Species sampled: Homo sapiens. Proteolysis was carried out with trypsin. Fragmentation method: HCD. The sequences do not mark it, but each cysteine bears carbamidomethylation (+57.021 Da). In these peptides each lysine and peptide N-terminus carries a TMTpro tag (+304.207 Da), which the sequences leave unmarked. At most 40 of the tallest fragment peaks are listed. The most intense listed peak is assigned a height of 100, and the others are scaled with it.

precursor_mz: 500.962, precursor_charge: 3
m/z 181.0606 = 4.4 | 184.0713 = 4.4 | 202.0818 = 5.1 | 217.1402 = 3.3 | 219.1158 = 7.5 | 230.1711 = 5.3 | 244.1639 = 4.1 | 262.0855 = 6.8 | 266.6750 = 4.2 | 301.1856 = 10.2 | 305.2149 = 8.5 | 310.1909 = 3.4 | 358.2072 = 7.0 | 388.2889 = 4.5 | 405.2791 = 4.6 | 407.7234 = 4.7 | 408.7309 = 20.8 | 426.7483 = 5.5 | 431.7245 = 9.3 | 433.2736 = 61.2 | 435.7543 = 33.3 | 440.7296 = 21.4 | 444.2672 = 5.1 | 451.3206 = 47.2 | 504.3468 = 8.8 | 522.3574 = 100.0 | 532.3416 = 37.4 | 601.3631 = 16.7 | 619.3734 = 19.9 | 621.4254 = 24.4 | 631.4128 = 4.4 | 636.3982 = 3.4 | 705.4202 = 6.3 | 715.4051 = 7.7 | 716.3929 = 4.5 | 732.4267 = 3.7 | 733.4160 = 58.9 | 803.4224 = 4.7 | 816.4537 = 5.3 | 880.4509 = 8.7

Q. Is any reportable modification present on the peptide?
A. Yes, the peptide has oxidation on M5.

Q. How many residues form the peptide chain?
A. The peptide is 8 residues long.

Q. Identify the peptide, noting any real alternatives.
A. {"QVSNM[Oxidation]VAK": "confident, 99%"}

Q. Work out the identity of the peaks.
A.
ion	m/z
int SN-H2O	184.0713
int SN	202.0818
int NM[Oxidation]	262.0855
cleaved tag	305.2149
a1	405.2791
b1	433.2736
y1	451.3206
a2	504.3468
y2	522.3574
b2	532.3416
b3-H2O	601.3631
b3	619.3734
y3	621.4254
a4	705.4202
b4-H2O	715.4051
b4-NH3	716.3929
b4	733.4160
b5-CH4SO	816.4537
b5	880.4509

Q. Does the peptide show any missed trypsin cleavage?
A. It has none.

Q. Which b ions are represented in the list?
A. b1, b2, b3, b4 and b5.

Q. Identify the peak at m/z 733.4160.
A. m/z 733.4160 is identified as b4, representing the first 4 residues (QVSN), charge 1+.